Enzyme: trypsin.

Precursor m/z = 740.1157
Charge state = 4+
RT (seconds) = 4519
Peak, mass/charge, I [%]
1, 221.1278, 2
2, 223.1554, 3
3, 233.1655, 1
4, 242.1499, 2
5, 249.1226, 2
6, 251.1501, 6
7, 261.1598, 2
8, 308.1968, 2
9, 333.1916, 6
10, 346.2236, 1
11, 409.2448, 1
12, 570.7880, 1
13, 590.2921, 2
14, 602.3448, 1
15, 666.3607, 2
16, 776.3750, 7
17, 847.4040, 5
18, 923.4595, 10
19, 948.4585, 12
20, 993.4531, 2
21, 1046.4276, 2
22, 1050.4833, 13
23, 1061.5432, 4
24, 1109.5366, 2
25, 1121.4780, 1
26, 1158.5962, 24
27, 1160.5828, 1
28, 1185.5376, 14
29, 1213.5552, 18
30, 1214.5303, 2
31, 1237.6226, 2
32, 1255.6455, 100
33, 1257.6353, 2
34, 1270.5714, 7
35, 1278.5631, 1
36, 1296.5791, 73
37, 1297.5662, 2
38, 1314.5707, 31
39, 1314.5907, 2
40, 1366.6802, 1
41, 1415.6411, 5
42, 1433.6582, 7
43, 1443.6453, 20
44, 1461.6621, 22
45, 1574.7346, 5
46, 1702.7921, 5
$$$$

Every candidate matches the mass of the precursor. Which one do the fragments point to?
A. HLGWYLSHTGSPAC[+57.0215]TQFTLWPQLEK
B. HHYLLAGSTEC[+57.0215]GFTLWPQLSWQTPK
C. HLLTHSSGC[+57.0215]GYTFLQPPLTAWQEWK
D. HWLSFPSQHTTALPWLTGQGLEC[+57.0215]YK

C - HLLTHSSGC[+57.0215]GYTFLQPPLTAWQEWK. b and y ions matched: 1 for A, 2 for B, 17 for C and 0 for D.

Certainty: almost certain
Peaks accounted for: 1255.6455 = y10 | 1296.5791 = b12-H2O | 1158.5962 = y9 | 1461.6621 = b13 | 1443.6453 = b13-H2O | 1213.5552 = b11 | 1050.4833 = b10 | 948.4585 = y7 | 776.3750 = y5 | 1433.6582 = a13 | 251.1501 = b2 | 333.1916 = y2 | 1574.7346 = b14 | 1702.7921 = b15 | 847.4040 = y6 | 1061.5432 = y8 | 223.1554 = a2 | 1237.6226 = y10-H2O | 993.4531 = b9 | 308.1968 = int. PPL | 242.1499 = int. LQ | 590.2921 = y4 | 1314.5907 = b12 | 261.1598 = int. FL | 249.1226 = int. TF | 666.3607 = int. PPLTAW | 221.1278 = int. TF-CO | 602.3448 = b5 | 409.2448 = int. PPLT | 346.2236 = b3-H2O | 1366.6802 = y11-NH3 | 233.1655 = int. FL-CO | 570.7880 = y9-H2O²⁺